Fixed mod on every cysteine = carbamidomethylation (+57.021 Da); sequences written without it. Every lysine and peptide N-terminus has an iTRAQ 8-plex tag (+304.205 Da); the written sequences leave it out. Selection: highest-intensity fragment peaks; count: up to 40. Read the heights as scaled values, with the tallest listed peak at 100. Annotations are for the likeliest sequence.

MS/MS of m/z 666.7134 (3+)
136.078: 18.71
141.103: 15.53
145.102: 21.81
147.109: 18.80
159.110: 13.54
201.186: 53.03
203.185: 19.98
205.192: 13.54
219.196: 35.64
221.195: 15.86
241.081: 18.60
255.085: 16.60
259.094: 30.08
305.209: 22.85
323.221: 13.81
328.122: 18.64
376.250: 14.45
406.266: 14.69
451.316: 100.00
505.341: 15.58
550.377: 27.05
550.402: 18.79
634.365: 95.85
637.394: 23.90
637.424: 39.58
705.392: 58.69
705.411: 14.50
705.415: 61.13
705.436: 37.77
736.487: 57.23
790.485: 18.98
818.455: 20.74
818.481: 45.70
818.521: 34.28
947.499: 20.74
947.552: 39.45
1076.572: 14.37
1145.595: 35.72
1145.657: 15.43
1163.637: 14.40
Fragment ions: 451.316 is y1, 550.377 is y2, 637.424 is y3, 736.487 is y4, 406.266 is b1, 634.365 is b3, 705.411 is b4, 818.481 is b5, 947.552 is b6, 1076.572 is b7, 818.521 is y5-NH3, 1163.637 is y8-NH3, 1145.595 is b8-H2O, 241.081 is int. EE-H2O, 259.094 is int. EE
Best match: TVEAIEESVVSVK
Confidence: firm, 99%
Molecular formula: C74[13C]14H152N20[15N]2O29
Precursor error: -16.1 ppm
Share of listed intensity explained: 49%
Bond coverage: 10 of 12
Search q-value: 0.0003
From protein: Patellin-3 (Ahy_A03g015856, A0A445E1H1)
Taxon: Arachis hypogaea
Measured neutral mass: 1997.118 Da
Residues whose order the peaks leave open: V2-E3, S8-V9

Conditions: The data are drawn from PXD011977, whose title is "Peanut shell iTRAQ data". Sample organism: Arachis hypogaea. Recorded for this sample: run type: fraction series; material: shell; extract: high-pH reversed-phase peptide fraction; itraq channels: mixed treatment conditions. Enzyme: trypsin. Mass spectrometer: TripleTOF 5600.